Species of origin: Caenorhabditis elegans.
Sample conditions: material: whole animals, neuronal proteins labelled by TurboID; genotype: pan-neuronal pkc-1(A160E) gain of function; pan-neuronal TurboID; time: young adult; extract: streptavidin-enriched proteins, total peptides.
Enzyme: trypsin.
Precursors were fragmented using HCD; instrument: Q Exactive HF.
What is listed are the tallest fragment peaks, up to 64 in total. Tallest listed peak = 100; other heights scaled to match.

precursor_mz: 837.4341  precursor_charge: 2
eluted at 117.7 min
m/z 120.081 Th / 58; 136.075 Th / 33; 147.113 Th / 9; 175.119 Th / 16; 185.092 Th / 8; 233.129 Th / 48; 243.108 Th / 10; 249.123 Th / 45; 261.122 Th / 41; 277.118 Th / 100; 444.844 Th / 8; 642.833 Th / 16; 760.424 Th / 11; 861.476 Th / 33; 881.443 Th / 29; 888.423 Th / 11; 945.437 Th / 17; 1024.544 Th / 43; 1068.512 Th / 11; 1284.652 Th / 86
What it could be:
#1 FEIPYYTTSGLQVR | 0.90
Modified residues: none
Elemental formula: C78H116N18O23
Monoisotopic mass: 1672.8461 Da
Bond coverage: 6 of 13
What each peak is: 120.081 immonium F, 136.075 immonium Y, 175.119 y1+, 233.129 int PY-CO, 249.123 a2+, 261.122 int PY, 277.118 b2+, 642.833 y11++, 760.424 y7+, 861.476 y8+, 1024.544 y9+, 1284.652 y11+